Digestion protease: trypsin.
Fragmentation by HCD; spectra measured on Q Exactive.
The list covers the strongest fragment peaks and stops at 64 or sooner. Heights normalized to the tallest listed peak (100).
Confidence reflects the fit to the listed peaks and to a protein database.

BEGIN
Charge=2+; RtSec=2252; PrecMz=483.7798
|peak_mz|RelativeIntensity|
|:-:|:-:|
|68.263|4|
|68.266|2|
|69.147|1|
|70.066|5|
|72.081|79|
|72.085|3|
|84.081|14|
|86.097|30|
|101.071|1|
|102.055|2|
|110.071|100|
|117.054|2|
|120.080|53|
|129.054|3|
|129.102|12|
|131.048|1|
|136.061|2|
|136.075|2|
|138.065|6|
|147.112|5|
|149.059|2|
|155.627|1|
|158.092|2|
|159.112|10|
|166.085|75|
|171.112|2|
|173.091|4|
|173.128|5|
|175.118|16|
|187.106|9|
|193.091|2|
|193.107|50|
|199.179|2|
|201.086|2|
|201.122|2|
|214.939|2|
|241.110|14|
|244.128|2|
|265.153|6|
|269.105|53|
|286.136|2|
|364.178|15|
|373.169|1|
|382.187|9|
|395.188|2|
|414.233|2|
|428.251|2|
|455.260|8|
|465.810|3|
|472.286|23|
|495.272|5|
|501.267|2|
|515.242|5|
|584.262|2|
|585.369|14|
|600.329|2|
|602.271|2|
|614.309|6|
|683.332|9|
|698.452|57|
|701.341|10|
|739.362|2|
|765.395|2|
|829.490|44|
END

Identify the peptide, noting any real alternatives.
HMLLPSLR
Estimated confidence: confident, 99%

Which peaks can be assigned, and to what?
m/z 70.066: P immonium
m/z 86.097: L/I immonium
m/z 110.071: H immonium
m/z 158.092: y1-NH3+
m/z 173.128: internal SL-CO
m/z 175.118: y1+
m/z 201.122: internal SL
m/z 241.110: a2+
m/z 269.105: b2+
m/z 364.178: b3-H2O+
m/z 382.187: b3+
m/z 455.260: y4-NH3+
m/z 472.286: y4+
m/z 495.272: b4+
m/z 585.369: y5+
m/z 698.452: y6+
m/z 829.490: y7+

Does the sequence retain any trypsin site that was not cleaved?
Count: 0.

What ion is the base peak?
The ion H immonium accounts for m/z 110.071: the immonium ion of histidine.

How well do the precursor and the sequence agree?
From the calculated m/z, 483.7813, an error of -3.1 ppm follows.